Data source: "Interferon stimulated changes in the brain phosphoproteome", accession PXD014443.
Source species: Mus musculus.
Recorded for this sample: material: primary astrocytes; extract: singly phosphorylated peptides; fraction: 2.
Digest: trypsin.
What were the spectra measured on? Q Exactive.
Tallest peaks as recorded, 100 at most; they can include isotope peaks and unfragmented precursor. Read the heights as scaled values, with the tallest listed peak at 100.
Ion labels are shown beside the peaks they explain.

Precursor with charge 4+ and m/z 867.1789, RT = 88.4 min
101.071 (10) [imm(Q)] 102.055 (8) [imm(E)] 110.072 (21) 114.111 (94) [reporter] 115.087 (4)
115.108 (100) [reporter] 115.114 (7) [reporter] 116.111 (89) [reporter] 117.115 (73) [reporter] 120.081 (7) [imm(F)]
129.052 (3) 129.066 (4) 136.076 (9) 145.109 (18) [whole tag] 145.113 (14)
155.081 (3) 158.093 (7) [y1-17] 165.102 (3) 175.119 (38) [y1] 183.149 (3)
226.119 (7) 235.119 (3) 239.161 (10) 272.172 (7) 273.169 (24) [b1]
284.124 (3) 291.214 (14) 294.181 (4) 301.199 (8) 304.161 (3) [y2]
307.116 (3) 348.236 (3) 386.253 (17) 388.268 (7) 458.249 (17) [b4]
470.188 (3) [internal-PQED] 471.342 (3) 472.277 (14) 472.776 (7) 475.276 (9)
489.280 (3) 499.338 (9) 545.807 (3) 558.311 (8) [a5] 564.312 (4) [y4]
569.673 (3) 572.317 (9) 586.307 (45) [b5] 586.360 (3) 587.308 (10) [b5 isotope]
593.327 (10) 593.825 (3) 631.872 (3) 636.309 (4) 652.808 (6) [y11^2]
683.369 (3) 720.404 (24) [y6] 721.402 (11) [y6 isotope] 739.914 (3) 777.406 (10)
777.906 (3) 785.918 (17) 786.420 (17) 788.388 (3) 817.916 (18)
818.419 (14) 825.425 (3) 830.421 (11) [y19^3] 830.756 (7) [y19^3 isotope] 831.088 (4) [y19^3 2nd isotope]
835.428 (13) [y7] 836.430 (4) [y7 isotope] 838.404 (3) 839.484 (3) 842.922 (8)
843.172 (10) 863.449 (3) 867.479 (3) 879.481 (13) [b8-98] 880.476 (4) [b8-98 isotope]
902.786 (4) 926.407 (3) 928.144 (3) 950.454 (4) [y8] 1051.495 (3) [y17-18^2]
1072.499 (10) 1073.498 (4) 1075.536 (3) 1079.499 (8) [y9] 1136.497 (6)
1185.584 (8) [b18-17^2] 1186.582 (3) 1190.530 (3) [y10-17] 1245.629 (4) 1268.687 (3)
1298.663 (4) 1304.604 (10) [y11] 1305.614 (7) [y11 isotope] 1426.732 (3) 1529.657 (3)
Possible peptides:
1. [+144.1021]-QGGAQPLT[+79.9663]PK[+144.1021]EGK[+144.1021]DQNPQEDDGVFIER: 99%
Mods: an iTRAQ 4-plex tag on the N-terminus, phosphorylation on T8, an iTRAQ 4-plex tag on K10 and an iTRAQ 4-plex tag on K13 | Calculated monoisotopic mass: 3464.6939 Da | Precursor mass error: -2.1 ppm | Share of listed intensity explained: 64% | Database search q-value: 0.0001 | Protein's organism: Mus musculus | Precursor neutral mass: 3464.686 Da | Stretches of unproven order: G2-A4, P6-T8, P9-N16, P17-Q18, G22-V23, F24-I25